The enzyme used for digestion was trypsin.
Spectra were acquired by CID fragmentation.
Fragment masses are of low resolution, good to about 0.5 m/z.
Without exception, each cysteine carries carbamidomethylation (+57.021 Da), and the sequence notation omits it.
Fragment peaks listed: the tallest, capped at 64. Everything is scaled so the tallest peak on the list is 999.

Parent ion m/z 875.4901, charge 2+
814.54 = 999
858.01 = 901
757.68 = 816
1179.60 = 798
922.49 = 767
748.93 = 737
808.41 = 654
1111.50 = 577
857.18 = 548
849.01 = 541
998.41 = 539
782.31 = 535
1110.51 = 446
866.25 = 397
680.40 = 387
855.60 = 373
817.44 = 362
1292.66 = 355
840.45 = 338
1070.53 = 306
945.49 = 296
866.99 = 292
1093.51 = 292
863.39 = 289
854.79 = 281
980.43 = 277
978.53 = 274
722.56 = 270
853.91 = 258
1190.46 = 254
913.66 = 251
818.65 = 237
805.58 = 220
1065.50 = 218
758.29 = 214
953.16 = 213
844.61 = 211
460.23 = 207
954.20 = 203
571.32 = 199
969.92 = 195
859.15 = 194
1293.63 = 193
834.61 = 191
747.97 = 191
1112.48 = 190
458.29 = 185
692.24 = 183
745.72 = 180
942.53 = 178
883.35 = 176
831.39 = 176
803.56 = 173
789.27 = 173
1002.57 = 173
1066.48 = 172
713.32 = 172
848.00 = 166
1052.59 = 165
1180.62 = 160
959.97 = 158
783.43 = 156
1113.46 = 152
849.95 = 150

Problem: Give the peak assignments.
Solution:
y4: 460.23
y6 +GY: 680.40
y7 +Q: 808.41
y9 +GI: 978.53
y10 +S: 1065.50
y11 +N: 1179.60
y12 +I: 1292.66
y15^2+ +SLL: 803.56
b5: 458.29
b6 +I: 571.32
b10: 942.53
b11 +Q: 1070.53
b11-18: 1052.59
b12-17: 1110.51
precursor-18^2+: 866.25
y10 iso1: 1066.48
y11 iso1: 1180.62
y12 iso1: 1293.63

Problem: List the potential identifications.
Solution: SGSLLINSGIQGYSLLK - 99%